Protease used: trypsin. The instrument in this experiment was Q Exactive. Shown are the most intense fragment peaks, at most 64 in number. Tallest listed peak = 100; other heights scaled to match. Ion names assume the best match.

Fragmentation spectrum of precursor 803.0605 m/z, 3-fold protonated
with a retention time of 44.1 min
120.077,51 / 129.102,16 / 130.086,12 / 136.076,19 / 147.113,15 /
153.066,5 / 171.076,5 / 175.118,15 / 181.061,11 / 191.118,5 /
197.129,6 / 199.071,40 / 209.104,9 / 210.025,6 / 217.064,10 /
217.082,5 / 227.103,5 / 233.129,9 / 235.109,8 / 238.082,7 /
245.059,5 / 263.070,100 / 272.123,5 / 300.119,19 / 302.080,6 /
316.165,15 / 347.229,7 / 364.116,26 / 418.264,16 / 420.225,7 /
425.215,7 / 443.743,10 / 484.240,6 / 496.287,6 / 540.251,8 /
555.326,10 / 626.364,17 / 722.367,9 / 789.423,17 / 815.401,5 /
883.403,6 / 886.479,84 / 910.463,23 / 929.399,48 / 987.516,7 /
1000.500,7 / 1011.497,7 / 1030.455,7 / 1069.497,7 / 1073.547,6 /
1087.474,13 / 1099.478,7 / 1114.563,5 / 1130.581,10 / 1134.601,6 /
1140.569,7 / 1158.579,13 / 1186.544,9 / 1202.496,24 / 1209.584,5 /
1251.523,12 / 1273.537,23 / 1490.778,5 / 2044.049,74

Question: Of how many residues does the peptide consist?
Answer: 21 residues long.

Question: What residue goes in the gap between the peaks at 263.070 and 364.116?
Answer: The gap comes to 101.046. The residue that fits is threonine (T), residue mass 101.048.

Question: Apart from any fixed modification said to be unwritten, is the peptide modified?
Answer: Yes: oxidation on M1.

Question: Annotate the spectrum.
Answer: 129.102 -> y1-H2O; 130.086 -> y1-NH3; 136.076 -> imm(Y); 147.113 -> y1; 199.071 -> b2-CH4SO; 209.104 -> internal AH; 217.082 -> internal DT; 227.103 -> internal PE; 235.109 -> internal YA; 245.059 -> b2-H2O; 263.070 -> b2; 300.119 -> b3-CH4SO; 347.229 -> y3; 364.116 -> b3; 418.264 -> y4; 443.743 -> y8 2+; 496.287 -> internal PELR; 555.326 -> y5; 626.364 -> y6; 789.423 -> y7; 886.479 -> y8; 987.516 -> y9; 1130.581 -> y20 2+; 1134.601 -> y10; 2044.049 -> y18

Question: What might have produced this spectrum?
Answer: M(ox)DTPELRPTTDFTPYAHATVK, very high

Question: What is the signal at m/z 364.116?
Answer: At m/z 364.116 the ion is b3, which denotes the first 3 residues (MDT), charge 1+.

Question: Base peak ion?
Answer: The peak at m/z 263.070 is assigned to b2, which represents the first 2 residues (MD), charge 1+.

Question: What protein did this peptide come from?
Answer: Methane monooxygenase (MELA_02441, A0A564ZMG2), residues 262 to 282.